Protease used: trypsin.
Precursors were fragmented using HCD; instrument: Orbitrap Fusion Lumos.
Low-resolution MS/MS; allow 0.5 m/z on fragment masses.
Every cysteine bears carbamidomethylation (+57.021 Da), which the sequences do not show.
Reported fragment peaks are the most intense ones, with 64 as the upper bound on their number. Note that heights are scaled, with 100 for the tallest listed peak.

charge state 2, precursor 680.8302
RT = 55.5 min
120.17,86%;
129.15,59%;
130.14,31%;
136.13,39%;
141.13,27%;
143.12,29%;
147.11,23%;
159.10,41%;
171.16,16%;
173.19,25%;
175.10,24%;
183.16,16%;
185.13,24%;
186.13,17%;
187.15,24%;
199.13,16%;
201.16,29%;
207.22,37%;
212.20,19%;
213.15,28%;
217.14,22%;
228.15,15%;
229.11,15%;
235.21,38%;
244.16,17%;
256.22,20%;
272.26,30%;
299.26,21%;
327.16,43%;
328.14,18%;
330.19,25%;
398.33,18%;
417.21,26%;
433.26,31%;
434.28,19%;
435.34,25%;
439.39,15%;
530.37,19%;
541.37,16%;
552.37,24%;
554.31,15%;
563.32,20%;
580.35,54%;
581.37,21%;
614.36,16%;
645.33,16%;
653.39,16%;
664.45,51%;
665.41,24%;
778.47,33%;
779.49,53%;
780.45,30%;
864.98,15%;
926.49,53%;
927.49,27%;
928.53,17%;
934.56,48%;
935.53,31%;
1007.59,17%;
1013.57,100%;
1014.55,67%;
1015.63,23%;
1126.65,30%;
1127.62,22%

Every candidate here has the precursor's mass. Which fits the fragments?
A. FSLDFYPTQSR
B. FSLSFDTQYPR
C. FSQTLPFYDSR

Answer: B (FSLSFDTQYPR). Matched b and y fragment ions: 5 for A, 10 for B and 4 for C.

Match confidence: confident, 99%
Fragment annotation:
1013.57  y8
1014.55  y8 isotope
779.49  y6
926.49  y7
664.45  y5
136.13  imm Y
235.21  b2
207.22  a2
1126.65  y9
780.45  y6 isotope
272.26  y2
927.49  y7 isotope
417.21  b4-H2O
330.19  b3-H2O
435.34  y3 or b4
175.10  y1
665.41  y5 isotope
1127.62  y9 isotope
217.14  b2-H2O
563.32  y4